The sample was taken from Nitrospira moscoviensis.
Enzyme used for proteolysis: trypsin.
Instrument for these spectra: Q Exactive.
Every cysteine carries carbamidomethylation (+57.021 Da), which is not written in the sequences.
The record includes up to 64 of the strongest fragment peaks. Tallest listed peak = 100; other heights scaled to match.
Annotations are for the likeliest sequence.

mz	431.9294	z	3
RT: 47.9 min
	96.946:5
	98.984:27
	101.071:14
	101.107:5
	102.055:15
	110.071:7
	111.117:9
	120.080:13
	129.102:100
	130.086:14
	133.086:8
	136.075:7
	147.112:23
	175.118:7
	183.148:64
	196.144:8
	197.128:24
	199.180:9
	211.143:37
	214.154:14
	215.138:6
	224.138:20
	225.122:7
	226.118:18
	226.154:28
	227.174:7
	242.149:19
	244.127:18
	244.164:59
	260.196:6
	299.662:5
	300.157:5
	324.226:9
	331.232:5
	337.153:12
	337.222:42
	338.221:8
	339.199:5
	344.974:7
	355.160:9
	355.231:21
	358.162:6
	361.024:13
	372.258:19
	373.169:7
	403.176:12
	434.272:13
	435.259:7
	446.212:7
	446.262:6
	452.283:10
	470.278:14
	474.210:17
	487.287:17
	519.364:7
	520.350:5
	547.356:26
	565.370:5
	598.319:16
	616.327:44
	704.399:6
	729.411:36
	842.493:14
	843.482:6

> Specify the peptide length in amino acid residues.
Number of residues: 11.

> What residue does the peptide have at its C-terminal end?
Residue: lysine (K).

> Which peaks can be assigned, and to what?
101.071 -> a1; 101.107 -> immonium K; 102.055 -> immonium E; 129.102 -> y1-H2O; 130.086 -> y1-NH3; 147.112 -> y1; 183.148 -> internal-LP-CO; 199.180 -> internal-LL-CO; 211.143 -> internal-LP; 214.154 -> a2; 224.138 -> b2-H2O; 225.122 -> b2-NH3; 226.154 -> y2-H2O; 227.174 -> internal-LL; 242.149 -> b2; 244.127 -> internal-DK; 244.164 -> y2; 299.662 -> y5-H2O^2; 300.157 -> y5-NH3^2; 324.226 -> internal-LLP; 337.222 -> b3-H2O; 355.160 -> internal-EDK-H2O; 355.231 -> b3; 358.162 -> internal-IED; 372.258 -> y3; 373.169 -> internal-EDK; 434.272 -> b4-H2O; 435.259 -> b4-NH3; 452.283 -> b4; 470.278 -> y8^2; 487.287 -> y4; 547.356 -> b5-H2O; 565.370 -> b5; 598.319 -> y5-H2O; 616.327 -> y5; 729.411 -> y6; 842.493 -> y7

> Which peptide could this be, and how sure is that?
QLLPLIEDKPK
Estimated probability: 99%
Another precursor seems to contribute: MRDAIGSLDALK (3+, m/z 430.57): 260.196 -> y2; 331.232 -> y3; 403.176 -> b3; 446.262 -> y4; 474.210 -> b4